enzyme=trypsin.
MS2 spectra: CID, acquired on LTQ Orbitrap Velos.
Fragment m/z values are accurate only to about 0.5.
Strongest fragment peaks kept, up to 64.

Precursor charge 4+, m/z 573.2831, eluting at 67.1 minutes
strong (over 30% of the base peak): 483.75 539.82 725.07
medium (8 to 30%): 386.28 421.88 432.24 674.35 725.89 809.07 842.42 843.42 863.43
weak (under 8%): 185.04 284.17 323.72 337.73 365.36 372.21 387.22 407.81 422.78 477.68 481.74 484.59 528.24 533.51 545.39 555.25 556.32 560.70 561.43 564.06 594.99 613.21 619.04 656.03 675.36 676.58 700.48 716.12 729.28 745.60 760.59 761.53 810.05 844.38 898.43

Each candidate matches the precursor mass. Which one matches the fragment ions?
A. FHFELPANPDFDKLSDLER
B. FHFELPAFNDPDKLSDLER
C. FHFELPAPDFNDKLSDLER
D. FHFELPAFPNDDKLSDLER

C. Compare the matched b and y ions: 14 for A, 14 for B, 17 for C and 15 for D.

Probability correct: 0.99
Ion assignments: 483.75 -> y12+++; 725.07 -> y12++; 539.82 -> y14+++; 386.28 -> b6++; 421.88 -> b7++; 842.42 -> b7; 674.35 -> b5; 432.24 -> b3; 809.07 -> y14++; 843.42 -> b7 isotope; 676.58 -> y11++; 760.59 -> y13++; 675.36 -> b5 isotope; 619.04 -> y10++; 545.39 -> y9++